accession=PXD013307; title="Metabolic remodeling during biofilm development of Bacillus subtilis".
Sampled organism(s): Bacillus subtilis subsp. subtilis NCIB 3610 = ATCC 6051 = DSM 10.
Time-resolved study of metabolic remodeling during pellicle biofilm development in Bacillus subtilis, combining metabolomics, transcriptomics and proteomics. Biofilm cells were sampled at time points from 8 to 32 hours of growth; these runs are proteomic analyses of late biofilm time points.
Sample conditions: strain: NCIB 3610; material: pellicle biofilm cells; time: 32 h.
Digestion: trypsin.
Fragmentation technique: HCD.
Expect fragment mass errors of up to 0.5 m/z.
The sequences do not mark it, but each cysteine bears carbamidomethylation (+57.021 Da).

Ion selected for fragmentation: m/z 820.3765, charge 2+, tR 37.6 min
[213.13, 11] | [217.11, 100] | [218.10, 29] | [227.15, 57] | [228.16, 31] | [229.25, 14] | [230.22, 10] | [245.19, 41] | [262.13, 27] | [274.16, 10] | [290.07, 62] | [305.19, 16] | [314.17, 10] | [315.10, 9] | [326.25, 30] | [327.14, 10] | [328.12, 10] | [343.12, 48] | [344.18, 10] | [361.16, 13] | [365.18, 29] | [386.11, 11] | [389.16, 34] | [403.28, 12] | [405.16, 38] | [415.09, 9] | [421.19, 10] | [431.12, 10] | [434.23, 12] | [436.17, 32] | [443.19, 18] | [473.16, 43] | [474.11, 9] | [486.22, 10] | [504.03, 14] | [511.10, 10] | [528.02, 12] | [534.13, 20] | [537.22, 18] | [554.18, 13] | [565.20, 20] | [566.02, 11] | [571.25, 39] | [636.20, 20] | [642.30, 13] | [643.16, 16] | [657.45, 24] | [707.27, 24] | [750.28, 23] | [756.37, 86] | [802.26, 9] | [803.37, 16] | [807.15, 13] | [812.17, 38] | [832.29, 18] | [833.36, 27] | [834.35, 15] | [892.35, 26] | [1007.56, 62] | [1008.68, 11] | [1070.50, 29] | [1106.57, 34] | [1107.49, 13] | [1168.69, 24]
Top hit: MICEVDAANAEAFAK
Est. probability: 99%
PTMs: only the fixed ones
Molecular formula: C69H110N18O24S2
Share of listed intensity explained: 38%
Bonds covered: 10 of 14
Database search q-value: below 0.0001
Protein: Uncharacterized protein YdbC (ydbC, P96598)
Location: 6-20
Taxon: Bacillus subtilis
Precursor neutral mass: 1638.738 Da
Order not fixed by the main ion series: M1-I2, F13-K15
Fragment assignments:
mz,ion
217.11,a2
227.15,b2-H2O
245.19,b2
365.18,y3
405.16,b3
436.17,y4
534.13,b4
565.20,y5
636.20,y6
750.28,y7
803.37,y8-H2O
812.17,prec-NH3^2
892.35,y9
1007.56,y10
1008.68,y10+i
1106.57,y11
1107.49,y11+i